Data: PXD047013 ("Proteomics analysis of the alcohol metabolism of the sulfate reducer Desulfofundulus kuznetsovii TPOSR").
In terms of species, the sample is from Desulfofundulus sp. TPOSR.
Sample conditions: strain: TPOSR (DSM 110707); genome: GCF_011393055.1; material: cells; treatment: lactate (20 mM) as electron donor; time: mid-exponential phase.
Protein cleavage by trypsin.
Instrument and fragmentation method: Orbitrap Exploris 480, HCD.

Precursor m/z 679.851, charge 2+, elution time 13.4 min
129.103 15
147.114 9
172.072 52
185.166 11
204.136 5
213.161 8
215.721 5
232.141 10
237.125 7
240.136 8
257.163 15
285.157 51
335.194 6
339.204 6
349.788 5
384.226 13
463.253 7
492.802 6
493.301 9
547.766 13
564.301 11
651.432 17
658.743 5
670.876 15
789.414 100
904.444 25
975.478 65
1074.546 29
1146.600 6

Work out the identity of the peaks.
147.114  y1
335.194  y3
463.253  y5
564.301  y6
789.414  y8
904.444  y9
975.478  y10
1074.546  y11
172.072  b2
285.157  b3
384.226  b4
129.103  y1-H2O
257.163  a3
185.166  internal IV-CO
213.161  internal IV

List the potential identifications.
GNIVADPQTGATSK
Certainty: secure

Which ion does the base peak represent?
That's y8 at m/z 789.414, in other words the last 8 residues (PQTGATSK), charge 1+.

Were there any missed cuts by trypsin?
It has none.

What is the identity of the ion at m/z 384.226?
The ion b4 gives the peak at m/z 384.226; it corresponds to the first 4 residues (GNIV), charge 1+.

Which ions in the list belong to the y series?
y1, y3, y5, y6, y8, y9, y10 and y11.